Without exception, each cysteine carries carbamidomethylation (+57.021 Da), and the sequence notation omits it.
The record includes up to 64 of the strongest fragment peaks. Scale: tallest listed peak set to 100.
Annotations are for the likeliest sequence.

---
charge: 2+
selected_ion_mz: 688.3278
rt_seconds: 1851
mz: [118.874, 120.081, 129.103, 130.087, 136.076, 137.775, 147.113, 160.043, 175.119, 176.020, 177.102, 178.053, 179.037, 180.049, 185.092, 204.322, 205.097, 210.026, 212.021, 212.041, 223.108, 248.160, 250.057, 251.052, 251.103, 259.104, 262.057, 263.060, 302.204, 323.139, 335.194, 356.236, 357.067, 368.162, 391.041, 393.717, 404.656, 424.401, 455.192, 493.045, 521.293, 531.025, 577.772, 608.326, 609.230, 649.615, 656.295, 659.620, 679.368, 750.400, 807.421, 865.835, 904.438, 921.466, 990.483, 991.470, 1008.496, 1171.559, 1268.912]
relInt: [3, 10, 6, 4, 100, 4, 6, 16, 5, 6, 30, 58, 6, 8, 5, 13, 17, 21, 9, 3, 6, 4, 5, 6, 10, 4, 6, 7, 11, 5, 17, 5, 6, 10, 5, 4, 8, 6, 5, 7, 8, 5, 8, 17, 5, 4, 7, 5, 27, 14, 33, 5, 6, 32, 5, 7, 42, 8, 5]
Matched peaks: 147.113 y1+; 248.160 y2+; 335.194 y3+; 521.293 y5+; 608.326 y6+; 679.368 y7+; 750.400 y8+; 807.421 y9+; 921.466 y10+; 1008.496 y11+; 1171.559 y12+; 205.097 b2+; 368.162 b3+; 455.192 b4+; 129.103 y1-H2O+; 130.087 y1-NH3+; 904.438 y10-NH3+; 990.483 y11-H2O+; 991.470 y11-NH3+; 577.772 y12-NH3++; 609.230 b6-NH3+; 177.102 a2+; 223.108 int YS-CO; 251.103 int YS; 259.104 int SNG; 120.081 F immonium; 136.076 Y immonium
Top hit: GFYSNGAASSVSTK 99%
Mods: none
Chemical formula: C59H90N16O22
Calculated mass: 1374.6416 Da
Error: -0.4 ppm
Intensity explained: 62%
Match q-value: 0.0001
Protein match: Replication factor C subunit 1 (RFC1, P35251)
Protein positions: 701-714
Taxon: Homo sapiens
Stretches of unproven order: G1-F2, S10-V11

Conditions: Organism: Homo sapiens. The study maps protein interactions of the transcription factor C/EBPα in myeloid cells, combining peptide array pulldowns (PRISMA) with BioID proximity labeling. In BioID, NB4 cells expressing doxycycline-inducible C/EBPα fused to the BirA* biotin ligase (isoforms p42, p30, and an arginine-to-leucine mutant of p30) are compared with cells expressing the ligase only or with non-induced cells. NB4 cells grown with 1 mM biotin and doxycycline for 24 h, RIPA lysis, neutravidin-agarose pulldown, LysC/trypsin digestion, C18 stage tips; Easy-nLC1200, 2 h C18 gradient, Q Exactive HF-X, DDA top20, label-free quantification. The sample: strain: NB4; material: cells; genotype: BirA* ligase only (control); extract: neutravidin pulldown of biotinylated proteins; method: BioID, label-free DDA, Q Exactive HF-X. Peptides were generated by digestion with trypsin. Peptide fragmentation: HCD.